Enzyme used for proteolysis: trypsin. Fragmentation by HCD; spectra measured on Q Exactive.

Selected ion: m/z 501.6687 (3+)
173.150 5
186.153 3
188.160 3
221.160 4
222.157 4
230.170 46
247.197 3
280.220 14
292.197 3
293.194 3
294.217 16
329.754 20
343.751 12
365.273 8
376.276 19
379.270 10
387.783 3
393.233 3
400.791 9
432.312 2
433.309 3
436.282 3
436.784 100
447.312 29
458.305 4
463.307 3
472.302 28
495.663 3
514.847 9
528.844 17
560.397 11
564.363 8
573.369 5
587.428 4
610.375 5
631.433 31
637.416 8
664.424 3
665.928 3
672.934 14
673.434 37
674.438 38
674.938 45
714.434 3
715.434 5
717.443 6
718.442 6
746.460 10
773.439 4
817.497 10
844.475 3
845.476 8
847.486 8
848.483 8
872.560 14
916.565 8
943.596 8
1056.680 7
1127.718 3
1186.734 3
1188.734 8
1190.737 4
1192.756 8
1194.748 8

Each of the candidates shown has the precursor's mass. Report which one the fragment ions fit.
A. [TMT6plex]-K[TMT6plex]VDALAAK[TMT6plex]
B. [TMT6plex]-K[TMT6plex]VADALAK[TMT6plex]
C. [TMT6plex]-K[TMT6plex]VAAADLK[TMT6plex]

B, [TMT6plex]-K[TMT6plex]VADALAK[TMT6plex]. The matched b and y ions number 14 for A, 19 for B and 10 for C.

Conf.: confident, 99%
Fragment assignments:
y1 376.28
y2 447.31
y3 560.40
y4 631.43
y5 746.46
y6 817.50
y7 916.57
b1 587.43
b1++ 294.22
b2++ 343.75
b3++ 379.27
b4 872.56
b4++ 436.78
b5 943.60
b5++ 472.30
b6 1056.68
b6++ 528.84
b7 1127.72
b7++ 564.36
precursor-H2O+++ 495.66
cleaved tag 230.17